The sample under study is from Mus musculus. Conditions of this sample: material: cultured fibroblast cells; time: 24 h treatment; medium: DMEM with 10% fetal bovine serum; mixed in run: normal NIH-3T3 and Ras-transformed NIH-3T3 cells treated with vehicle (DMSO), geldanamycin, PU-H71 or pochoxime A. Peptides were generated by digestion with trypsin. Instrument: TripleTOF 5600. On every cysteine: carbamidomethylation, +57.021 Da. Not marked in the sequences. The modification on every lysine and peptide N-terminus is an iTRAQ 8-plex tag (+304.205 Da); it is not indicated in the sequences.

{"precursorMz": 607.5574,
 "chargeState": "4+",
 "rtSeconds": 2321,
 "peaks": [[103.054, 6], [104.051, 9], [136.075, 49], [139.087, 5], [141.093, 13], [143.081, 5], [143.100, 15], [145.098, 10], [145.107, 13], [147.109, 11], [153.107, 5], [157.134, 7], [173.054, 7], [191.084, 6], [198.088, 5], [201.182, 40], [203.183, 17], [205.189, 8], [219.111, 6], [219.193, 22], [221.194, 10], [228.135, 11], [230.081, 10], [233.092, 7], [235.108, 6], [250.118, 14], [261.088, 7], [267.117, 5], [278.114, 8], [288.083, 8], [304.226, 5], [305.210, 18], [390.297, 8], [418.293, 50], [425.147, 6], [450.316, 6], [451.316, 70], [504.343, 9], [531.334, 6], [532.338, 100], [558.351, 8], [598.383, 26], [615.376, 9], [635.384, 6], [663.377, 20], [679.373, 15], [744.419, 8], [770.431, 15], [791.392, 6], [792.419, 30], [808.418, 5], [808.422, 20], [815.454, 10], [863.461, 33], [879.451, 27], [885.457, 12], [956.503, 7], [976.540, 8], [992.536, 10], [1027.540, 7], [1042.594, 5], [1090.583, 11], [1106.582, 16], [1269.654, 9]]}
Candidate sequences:
#1 LNM[+15.9949]EAINYMAADGDFK | 0.50
#2 LNMEAINYM[+15.9949]AADGDFK | 0.45
Positional isomers that this scan does not fully resolve.
Protein: Galectin-1 (Lgals1, P16045)
Protein positions: 113-128
Neutral mass: 2426.200 Da
Fragment annotation, taking the likeliest candidate: {"y1": 451.32, "y2": 598.38, "y4": 770.43, "y5": 885.46, "y6": 956.50, "y7": 1027.54, "b1": 418.29, "b2": 532.34, "b3": 679.37, "b4": 808.42, "b5": 879.45, "b6": 992.54, "b7": 1106.58, "b8": 1269.65, "b3-CH4SO": 615.38, "b4-CH4SO": 744.42, "b4-NH3": 791.39, "b5-CH4SO": 815.45, "a1": 390.30, "a2": 504.34, "int(AA)": 143.08, "int(DG)": 173.05, "int(IN)": 228.14, "int(NY-CO)": 250.12, "int(NY)": 278.11, "int(DGD)": 288.08, "imm(M)": 104.05, "imm(Y)": 136.08, "whole tag": 305.21}